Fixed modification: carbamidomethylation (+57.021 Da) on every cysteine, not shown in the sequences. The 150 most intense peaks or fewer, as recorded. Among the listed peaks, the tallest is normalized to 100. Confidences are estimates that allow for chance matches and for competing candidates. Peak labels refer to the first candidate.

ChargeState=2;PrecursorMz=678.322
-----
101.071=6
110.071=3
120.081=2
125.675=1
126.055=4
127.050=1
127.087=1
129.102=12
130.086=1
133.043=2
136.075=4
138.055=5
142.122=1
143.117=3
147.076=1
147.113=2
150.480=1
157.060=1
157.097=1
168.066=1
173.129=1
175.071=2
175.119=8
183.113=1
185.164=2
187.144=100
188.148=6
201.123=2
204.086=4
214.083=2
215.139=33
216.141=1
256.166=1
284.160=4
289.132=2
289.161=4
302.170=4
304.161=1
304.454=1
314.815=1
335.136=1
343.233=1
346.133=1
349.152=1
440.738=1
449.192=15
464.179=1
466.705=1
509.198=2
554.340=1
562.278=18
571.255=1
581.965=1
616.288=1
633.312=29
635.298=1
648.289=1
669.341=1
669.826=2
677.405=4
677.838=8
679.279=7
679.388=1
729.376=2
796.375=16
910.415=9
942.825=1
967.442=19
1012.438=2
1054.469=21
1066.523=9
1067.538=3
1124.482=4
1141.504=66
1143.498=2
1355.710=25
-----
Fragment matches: y1+ 175.119; y2+ 289.161; y3+ 449.192; y4+ 562.278; y5+ 633.312; y6+ 796.375; y7+ 910.415; y8+ 967.442; y9+ 1054.469; y10+ 1141.504; y10++ 571.255; b2+ 215.139; b3+ 302.170; y5-NH3+ 616.288; y10-NH3+ 1124.482; b3-H2O+ 284.160; a2+ 187.144; int. SS-CO 147.076; int. SS-H2O 157.060; int. LS-CO 173.129; int. SS 175.071; int. LS-H2O 183.113; int. LS 201.123; int. GNY 335.136; int. SSGN 346.133; int. NYA 349.152; immonium C(cam) 133.043; immonium Y 136.075; a2+ isotope 188.148; b2+ isotope 216.141
Proposed peptide: TLSSGNYALCNR
Confidence: 0.99
Modifications: only the fixed ones; Chemical formula: C55H90N18O20S; Matched intensity: 73%; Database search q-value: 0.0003; Precursor neutral mass: 1354.629 Da; Residues the ladder does not order: T1-L2

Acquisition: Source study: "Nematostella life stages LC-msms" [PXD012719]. Source species: Nematostella vectensis. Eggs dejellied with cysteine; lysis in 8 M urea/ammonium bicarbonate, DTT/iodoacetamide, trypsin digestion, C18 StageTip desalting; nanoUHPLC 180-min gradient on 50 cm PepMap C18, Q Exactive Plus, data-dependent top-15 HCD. Digest: trypsin. Processing: isotope clusters collapsed and converted to charge 1; other peaks left as measured.